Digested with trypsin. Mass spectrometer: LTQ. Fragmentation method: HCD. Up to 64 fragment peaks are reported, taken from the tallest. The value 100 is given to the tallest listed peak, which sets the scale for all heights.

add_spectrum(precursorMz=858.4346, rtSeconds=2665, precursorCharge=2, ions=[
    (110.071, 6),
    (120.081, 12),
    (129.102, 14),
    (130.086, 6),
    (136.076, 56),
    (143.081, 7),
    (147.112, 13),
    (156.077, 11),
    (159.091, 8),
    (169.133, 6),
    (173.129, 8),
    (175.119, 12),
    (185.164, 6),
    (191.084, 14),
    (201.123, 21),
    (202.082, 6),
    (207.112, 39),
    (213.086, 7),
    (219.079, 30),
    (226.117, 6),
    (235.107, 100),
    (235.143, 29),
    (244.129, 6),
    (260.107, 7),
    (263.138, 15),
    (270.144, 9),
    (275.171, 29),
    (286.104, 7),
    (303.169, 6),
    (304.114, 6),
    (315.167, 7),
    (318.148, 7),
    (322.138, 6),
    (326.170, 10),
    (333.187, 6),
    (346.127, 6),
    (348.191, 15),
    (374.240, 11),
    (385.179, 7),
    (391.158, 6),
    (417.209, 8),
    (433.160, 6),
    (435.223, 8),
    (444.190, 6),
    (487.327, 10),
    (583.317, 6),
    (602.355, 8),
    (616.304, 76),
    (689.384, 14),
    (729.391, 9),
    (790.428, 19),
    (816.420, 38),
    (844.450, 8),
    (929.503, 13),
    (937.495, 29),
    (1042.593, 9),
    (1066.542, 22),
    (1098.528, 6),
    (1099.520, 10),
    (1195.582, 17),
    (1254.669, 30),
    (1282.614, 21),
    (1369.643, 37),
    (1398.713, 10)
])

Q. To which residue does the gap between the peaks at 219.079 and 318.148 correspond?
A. Taking the difference yields 99.069, in agreement with valine (V), residue mass 99.068.

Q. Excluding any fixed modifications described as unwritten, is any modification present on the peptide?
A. None.

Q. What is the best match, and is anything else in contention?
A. SMVGSPDLISIPGETGR [confident]

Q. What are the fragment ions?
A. y6 = 616.304; y8 = 816.420; y12 = 1254.669; b2 = 219.079; a2 = 191.084; y9 = 929.503; y1 = 175.119; internal-PDL = 326.170; y14 = 1398.713; y10 = 1042.593; y7 = 729.391; b3 = 318.148; internal-VGS-H2O = 226.117; b5-H2O = 444.190; y3 = 333.187; internal-VGS = 244.129

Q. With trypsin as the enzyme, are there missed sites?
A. Zero missed sites.

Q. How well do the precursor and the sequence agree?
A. Error -0.8 ppm vs. calculated m/z 858.4353.

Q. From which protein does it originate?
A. 187-kDa microtubule-associated protein AIR9 (AIR9, F4IIU4), residues 1520 to 1536; number of other genes with the same peptide: 1.

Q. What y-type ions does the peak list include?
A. y1, y3, y6, y7, y8, y9, y10, y12 and y14.